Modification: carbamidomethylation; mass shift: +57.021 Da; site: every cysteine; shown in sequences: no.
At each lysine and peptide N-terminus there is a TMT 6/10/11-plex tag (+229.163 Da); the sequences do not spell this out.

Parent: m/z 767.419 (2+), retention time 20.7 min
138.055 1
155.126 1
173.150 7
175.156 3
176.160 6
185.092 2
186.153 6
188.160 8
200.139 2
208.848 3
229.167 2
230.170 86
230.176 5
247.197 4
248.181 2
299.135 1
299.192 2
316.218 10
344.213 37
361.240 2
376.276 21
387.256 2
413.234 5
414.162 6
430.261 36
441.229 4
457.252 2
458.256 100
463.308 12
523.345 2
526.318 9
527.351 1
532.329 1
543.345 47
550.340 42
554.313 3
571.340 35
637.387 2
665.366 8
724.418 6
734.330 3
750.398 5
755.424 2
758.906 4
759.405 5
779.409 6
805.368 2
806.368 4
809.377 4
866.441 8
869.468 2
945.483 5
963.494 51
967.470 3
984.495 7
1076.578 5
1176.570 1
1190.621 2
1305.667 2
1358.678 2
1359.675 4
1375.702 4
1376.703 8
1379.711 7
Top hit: NNLPSNDSSK (0.99)
PTMs: only the fixed ones
Cleavages seen: 9 of 9
Organism: Homo sapiens
Order not shown by the fragments: none
Peak assignments:
138.055 1 ?
155.126 1 ?
173.150 7 ?
175.156 3 ?
176.160 6 ?
185.092 2 PS internal
186.153 6 ?
188.160 8 ?
200.139 2 ?
208.848 3 ?
229.167 2 ?
230.170 86 tag ion
230.176 5 ?
247.197 4 ?
248.181 2 ?
299.135 1 PSN internal
299.192 2 ?
316.218 10 a(1)
344.213 37 b(1)
361.240 2 ?
376.276 21 y(1)
387.256 2 ?
413.234 5 ?
414.162 6 PSND internal
430.261 36 a(2)
441.229 4 b(2)-NH3
457.252 2 ?
458.256 100 b(2)
463.308 12 y(2)
523.345 2 ?
526.318 9 ?
527.351 1 ?
532.329 1 y(3)-H2O
543.345 47 a(3)
550.340 42 y(3)
554.313 3 b(3)-NH3
571.340 35 b(3)
637.387 2 ?
665.366 8 y(4)
724.418 6 ?
734.330 3 ?
750.398 5 ?
755.424 2 b(5)
758.906 4 p-NH3^2+
759.405 5 p-NH3^2+ isotope
779.409 6 y(5)
805.368 2 ?
806.368 4 ?
809.377 4 ?
866.441 8 y(6)
869.468 2 b(6)
945.483 5 y(7)-H2O
963.494 51 y(7)
967.470 3 b(7)-NH3
984.495 7 b(7)
1076.578 5 y(8)
1176.570 1 ?
1190.621 2 y(9)
1305.667 2 ?
1358.678 2 ?
1359.675 4 ?
1375.702 4 ?
1376.703 8 ?
1379.711 7 ?

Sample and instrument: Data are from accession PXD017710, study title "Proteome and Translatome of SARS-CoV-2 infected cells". Species sampled: Homo sapiens. Sample conditions: run type: fraction series; material: cells; fraction: 3. The proteins were cleaved with trypsin. Precursors were fragmented using HCD; instrument: Q Exactive HF.